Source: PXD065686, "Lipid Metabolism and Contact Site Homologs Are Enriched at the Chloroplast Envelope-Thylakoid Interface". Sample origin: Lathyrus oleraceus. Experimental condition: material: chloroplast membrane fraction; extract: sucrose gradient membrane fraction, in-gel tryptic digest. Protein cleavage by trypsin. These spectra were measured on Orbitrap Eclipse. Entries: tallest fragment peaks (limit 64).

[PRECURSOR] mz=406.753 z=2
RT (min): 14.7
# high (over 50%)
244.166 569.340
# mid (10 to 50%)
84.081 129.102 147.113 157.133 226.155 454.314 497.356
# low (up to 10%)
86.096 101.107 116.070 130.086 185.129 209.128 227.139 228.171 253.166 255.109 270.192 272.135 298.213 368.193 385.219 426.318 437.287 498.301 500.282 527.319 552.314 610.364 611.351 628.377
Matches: {"AILRDPK": "99%"}
Monoisotopic mass: 811.4916 Da
Residues whose order the peaks leave open: A1-I2
Fragment matches:
ion	m/z
imm(K-NH3)	84.08
imm(L/I)	86.10
imm(K)	101.11
y1-H2O	129.10
y1-NH3	130.09
y1	147.11
a2	157.13
b2	185.13
y2-H2O	226.16
y2-NH3	227.14
y2	244.17
internal LR	270.19
internal RD	272.14
b3	298.21
internal LRD	385.22
a4	426.32
b4-NH3	437.29
b4	454.31
internal ILRD	498.30
b5-NH3	552.31
b5	569.34
y5-H2O	610.36
y5-NH3	611.35
y5	628.38